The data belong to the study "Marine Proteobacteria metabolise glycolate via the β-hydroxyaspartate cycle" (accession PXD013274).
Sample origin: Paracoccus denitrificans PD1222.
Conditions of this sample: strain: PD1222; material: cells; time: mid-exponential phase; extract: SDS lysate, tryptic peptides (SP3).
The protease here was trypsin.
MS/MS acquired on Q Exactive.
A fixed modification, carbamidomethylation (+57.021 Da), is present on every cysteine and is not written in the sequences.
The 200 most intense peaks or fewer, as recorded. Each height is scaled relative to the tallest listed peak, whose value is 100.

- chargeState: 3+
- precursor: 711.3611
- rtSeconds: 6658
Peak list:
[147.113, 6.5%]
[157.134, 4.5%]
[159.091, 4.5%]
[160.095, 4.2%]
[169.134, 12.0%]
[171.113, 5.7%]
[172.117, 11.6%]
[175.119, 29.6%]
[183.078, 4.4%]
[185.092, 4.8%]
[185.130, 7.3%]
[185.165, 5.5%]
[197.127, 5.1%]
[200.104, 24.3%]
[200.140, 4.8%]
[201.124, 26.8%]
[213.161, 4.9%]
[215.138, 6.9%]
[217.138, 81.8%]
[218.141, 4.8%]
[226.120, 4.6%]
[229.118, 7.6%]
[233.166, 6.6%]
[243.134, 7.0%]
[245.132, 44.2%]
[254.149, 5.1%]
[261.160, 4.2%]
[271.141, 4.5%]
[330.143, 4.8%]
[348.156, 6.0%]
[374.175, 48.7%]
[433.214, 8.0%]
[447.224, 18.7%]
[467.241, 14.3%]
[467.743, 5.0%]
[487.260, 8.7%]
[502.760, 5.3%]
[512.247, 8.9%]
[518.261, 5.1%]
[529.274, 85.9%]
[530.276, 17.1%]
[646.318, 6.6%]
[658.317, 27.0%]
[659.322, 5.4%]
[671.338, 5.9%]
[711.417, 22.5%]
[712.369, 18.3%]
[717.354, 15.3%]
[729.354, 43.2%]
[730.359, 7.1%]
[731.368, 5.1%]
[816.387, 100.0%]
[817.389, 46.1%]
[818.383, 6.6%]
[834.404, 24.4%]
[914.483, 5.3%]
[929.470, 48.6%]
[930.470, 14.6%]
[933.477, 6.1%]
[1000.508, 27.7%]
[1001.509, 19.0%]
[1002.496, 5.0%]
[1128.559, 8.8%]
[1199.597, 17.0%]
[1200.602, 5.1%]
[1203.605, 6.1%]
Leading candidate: MIELPSYVAQALSAEPQER, confident
Formula: C93H150N24O31S; Theoretical neutral mass: 2131.0620 Da; Matched intensity: 82%; Bonds covered: 14 of 18; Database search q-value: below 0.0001; Taxon: Paracoccus denitrificans; Residues the ladder does not order: M1-I2, P5-S6, P16-E18
Peak identities:
mz,ion
816.387,y7
529.274,y4
217.138,a2
374.175,b3
929.470,y8
817.389,y7+i
245.132,b2
729.354,y6
175.119,y1
1000.508,y9
658.317,y5
201.124,LS internal
834.404,b7
200.104,AQ internal
1001.509,y9+i
447.224,PSYV internal
530.276,y4+i
1199.597,y11
930.470,y8+i
512.247,y4-NH3
1128.559,y10
487.260,b4
185.130,AL internal
730.359,y6+i
243.134,IE internal
215.138,IE-CO internal
646.318,PSYVAQ internal
1203.605,b11
933.477,b8
348.156,PSY internal
671.338,b6
171.113,VA internal
659.322,y5+i
518.261,PSYVA internal
1200.602,y11+i
731.368,y6+2i
185.092,PS internal
218.141,a2+i
330.143,PSY-H2O internal
226.120,PQ internal
157.134,AL-CO internal
271.141,AQA internal